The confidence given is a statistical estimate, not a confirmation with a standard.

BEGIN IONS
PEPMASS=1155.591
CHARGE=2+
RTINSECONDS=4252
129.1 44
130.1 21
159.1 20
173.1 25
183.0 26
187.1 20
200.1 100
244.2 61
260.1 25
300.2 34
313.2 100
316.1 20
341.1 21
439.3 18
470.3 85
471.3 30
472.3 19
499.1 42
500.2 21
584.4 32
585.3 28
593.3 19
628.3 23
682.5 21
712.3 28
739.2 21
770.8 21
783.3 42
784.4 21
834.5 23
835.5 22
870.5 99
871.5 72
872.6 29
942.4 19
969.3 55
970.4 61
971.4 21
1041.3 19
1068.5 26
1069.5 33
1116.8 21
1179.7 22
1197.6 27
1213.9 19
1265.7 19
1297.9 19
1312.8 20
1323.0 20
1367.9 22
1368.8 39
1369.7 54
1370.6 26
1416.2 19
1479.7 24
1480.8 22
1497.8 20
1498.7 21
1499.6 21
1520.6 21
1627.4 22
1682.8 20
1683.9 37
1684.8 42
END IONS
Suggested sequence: AQLWEGEQGDQVVSAQNPILK, very strong, 99%
PTMs: none | Formula: C101H160N28O34 | Monoisotopic mass: 2309.1652 Da | Cleavages seen: 13 of 20 | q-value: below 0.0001
Fragment assignments:
* 260.1 = y_2
* 470.3 = y_4
* 584.4 = y_5
* 712.3 = y_6
* 783.3 = y_7
* 870.5 = y_8
* 969.3 = y_9
* 1068.5 = y_10
* 1368.8 = y_13
* 1682.8 = y_16
* 200.1 = b_2
* 313.2 = b_3
* 499.1 = b_4
* 628.3 = b_5
* 942.4 = b_8
* 129.1 = y_1-H2O
* 1179.7 = y_11-NH3
* 1479.7 = y_14-NH3
* 183.0 = b_2-NH3
* 1499.6 = a_14
* 159.1 = imm W
* 784.4 = y_7 M+1
* 1480.8 = y_14-NH3 M+1

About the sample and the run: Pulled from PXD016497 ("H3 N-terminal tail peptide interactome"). The sample is from Xenopus laevis. The sample: material: egg extract; extract: biotinylated H3.3 N-terminal tail peptide pull-down, streptavidin beads. Protease for the digest: trypsin. Note that the data were acquired on Orbitrap Fusion with HCD fragmentation. Fragment tolerance: 0.5 m/z.